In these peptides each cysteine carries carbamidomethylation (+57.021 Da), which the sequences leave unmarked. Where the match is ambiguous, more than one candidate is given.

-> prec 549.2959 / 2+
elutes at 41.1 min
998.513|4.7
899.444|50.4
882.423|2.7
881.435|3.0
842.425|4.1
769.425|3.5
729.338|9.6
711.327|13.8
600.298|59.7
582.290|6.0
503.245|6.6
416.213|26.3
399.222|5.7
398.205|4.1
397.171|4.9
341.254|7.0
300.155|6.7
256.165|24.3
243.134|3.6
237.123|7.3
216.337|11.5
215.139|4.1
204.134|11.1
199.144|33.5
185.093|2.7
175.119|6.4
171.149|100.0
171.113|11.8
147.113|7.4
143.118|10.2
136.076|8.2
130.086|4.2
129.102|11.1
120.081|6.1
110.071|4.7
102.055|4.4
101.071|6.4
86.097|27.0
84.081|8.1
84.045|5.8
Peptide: unknown
Precursor neutral mass: 1096.577 Da

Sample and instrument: Proteins were proteolysed with trypsin. Mass spectrometer: Q Exactive HF-X. Fragmentation method: HCD.